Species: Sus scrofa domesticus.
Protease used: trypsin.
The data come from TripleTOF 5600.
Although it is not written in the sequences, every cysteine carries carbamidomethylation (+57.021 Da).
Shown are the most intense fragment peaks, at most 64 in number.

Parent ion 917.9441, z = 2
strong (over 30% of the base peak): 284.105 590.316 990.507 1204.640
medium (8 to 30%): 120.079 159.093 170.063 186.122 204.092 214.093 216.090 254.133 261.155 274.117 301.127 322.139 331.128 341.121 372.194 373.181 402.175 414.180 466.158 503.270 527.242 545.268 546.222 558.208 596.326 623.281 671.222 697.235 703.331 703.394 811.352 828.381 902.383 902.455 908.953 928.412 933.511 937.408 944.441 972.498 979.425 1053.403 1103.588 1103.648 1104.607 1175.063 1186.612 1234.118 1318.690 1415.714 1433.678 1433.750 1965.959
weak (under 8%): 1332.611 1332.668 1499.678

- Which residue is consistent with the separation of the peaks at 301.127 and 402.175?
  The gap amounts to 101.048; the matching residue is threonine (T) at residue mass 101.048.

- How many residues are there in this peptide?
  Residue count: 16.

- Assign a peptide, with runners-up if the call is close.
  WNTDNTLGTEISLENK - 0.99

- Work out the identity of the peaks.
  261.155,y2
590.316,y5
703.394,y6
990.507,y9
1103.588,y10
1204.640,y11
1318.690,y12
301.127,b2
402.175,b3
902.383,b8
1332.611,b12
372.194,y3-H2O
972.498,y9-H2O
1186.612,y11-H2O
1415.714,y13-H2O
284.105,b2-NH3
908.953,prec-H2O++
159.093,immonium W

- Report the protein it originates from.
  Non-selective voltage-gated ion channel VDAC3 (VDAC3, Q29380), residues 75 to 90; number of other genes with the same peptide: 2.

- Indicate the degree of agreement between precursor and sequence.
  The theoretical m/z is 917.9445, which gives an error of -0.4 ppm.